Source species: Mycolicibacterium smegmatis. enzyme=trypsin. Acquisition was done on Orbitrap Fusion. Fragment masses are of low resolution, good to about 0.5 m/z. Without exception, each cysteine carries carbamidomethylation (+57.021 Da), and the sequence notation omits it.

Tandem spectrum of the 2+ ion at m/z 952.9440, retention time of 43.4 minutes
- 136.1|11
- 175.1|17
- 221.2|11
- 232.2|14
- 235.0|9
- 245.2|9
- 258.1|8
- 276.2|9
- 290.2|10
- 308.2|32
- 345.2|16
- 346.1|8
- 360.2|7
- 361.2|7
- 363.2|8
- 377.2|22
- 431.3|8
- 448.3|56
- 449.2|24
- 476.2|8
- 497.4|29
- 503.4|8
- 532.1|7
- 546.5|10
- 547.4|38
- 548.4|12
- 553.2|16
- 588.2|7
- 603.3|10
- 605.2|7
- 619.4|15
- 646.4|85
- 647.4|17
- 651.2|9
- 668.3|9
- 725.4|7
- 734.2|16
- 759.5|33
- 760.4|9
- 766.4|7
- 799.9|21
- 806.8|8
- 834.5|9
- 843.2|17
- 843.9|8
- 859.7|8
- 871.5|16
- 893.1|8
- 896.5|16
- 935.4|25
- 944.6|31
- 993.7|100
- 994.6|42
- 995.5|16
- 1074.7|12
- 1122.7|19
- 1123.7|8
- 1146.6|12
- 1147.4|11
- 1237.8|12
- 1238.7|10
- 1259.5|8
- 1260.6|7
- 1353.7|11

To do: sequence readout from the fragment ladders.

The precursor ion at m/z 952.9440 carries charge 2+, so its neutral mass is 1903.873 Da.

y fragments, read from the C-terminus, starting with one water and one proton (19.018):
y1 175.1: +156.1 = R
y2 276.2: +101.1 = T
y3 377.2: +101.0 = T
y4 448.3: +71.1 = A
y5 547.4: +99.1 = V
y6 646.4: +99.0 = V
y7 759.5: +113.1 = L/I
y8 896.5: +137.0 = H
y9 993.7: +97.2 = P
y10 1122.7: +129.0 = E
y11 1237.8: +115.1 = D
From the final y ion to the whole peptide (MH+): 667.1 = a gap, left open

The b series is read from the N-terminus and starts from a proton (1.007):
b2 221.2: +220.2 = a gap (could be G + Y, in either order)
b3 308.2: +87.0 = S
b5 553.2: +245.0 = a gap (could be M + N, in either order)
b6 668.3: +115.1 = D
b? 1259.5: +591.2 = a gap, left open

These singly charged ions give only part of the sequence: {220.2}S{245.0}DDEPHLVVATTR. Each L may be isoleucine.

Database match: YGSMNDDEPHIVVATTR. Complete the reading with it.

Gap 220.2 -> YG (220.085)
Gap 245.0 -> MN (245.083)
The peptide's calculated mass is 1903.873 Da.

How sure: secure
Fragment assignments:
* 993.7 = y9
* 646.4 = y6
* 448.3 = y4
* 994.6 = y9 M+1
* 547.4 = y5
* 759.5 = y7
* 308.2 = b3
* 497.4 = y9++
* 377.2 = y3
* 1122.7 = y10
* 175.1 = y1
* 647.4 = y6 M+1
* 843.2 = y15++
* 896.5 = y8
* 871.5 = y16++
* 553.2 = b5
* 619.4 = y11++
* 548.4 = y5 M+1
* 1237.8 = y11
* 221.2 = b2
* 290.2 = b3-H2O
* 1238.7 = y11 M+1
* 668.3 = b6
* 276.2 = y2
* 651.2 = b6-NH3
* 760.4 = y7 M+1
* 1123.7 = y10 M+1
* 1259.5 = b11
* 258.1 = y2-H2O
* 431.3 = y4-NH3
* 1260.6 = b11 M+1
* 766.4 = b7-NH3
* 360.2 = y3-NH3